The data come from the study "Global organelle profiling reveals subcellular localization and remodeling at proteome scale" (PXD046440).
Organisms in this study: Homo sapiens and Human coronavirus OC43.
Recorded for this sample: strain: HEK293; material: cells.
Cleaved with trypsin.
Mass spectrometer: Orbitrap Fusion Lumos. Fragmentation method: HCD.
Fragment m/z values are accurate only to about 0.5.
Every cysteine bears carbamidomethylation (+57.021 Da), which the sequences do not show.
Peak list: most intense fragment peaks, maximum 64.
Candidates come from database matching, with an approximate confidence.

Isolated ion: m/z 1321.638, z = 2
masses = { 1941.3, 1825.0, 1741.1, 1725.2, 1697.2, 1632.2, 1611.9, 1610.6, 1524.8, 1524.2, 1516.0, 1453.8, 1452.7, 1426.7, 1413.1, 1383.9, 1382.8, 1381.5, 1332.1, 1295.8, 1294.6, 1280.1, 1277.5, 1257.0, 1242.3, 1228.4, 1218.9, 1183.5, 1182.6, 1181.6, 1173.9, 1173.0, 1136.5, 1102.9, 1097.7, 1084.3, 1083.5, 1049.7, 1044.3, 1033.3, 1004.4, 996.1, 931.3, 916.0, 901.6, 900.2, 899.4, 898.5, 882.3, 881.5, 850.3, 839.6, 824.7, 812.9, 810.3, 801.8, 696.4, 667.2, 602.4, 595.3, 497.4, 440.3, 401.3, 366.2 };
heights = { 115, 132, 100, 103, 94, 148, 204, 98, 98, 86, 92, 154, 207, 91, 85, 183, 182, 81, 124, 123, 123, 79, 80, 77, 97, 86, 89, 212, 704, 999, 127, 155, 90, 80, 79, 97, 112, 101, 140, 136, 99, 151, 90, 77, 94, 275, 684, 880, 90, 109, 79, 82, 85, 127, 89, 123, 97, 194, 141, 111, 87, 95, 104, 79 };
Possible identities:
1. ESGSGPSTDTLSAASLPWPPGSSQLGR (confidence 90%)
Share of listed intensity explained: 41%
Backbone bonds with an ion: 9 of 26
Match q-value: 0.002
Species: Homo sapiens
Stretches of unproven order: S2-S7, T8-D9, T10-L11, S12-A13, P17-W18, P19-R27
Annotated peaks:
b6-H2O: 497.4
b7: 602.4
y9-NH3: 881.5
y9: 898.5
b10-H2O: 901.6
a11: 1004.4
y11: 1181.6
y11 13C: 1182.6
y26++: 1257.0
y12-NH3: 1277.5
y12: 1294.6
y12 13C: 1295.8
y13: 1381.5
y14: 1452.7
y14 13C: 1453.8
y16: 1610.6
y18: 1825.0